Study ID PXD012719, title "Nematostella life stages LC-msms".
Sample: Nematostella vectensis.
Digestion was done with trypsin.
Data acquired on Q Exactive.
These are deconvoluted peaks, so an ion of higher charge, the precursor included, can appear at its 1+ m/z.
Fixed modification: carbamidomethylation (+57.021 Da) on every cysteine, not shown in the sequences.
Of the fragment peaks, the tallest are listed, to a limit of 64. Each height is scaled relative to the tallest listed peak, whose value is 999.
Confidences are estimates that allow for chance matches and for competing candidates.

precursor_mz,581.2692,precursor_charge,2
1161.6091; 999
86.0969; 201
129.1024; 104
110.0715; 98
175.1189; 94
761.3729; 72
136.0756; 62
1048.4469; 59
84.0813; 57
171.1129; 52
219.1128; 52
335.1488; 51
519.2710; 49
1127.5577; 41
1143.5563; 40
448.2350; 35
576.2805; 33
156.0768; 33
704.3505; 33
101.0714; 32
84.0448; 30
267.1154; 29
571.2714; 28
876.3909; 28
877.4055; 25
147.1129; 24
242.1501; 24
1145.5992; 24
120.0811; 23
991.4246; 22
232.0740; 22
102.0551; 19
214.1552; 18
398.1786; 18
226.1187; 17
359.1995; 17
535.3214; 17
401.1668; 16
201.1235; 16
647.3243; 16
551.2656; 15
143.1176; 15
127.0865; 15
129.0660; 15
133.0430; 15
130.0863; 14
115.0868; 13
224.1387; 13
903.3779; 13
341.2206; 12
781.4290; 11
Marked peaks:
175.1189 y1 +R
335.1488 y2 +C
448.2350 y3 +I
519.2710 y4 +A
647.3243 y5 +Q
704.3505 y6 +G
761.3729 y7 +G
876.3909 y8 +D
991.4246 y9 +D
1048.4469 y10 +G
171.1129 b2 +LG
401.1668 b4 +DD
143.1176 a2
84.0448 imm Q-17
86.0969 imm L/I
101.0714 imm Q
133.0430 imm C(cam)
What it could be:
1) LGDDGGQAICR: high
Molecular formula: C45H76N16O18S | Monoisotopic mass: 1160.5244 Da | Precursor error: -0.5 ppm | Share of listed intensity explained: 30% | Bond coverage: 10 of 10 | Protein: T-complex-associated testis-expressed protein 1 (NEMVEDRAFT_v1g163817, A7RXD7) | Protein's organism: Nematostella vectensis | Precursor neutral mass: 1160.524 Da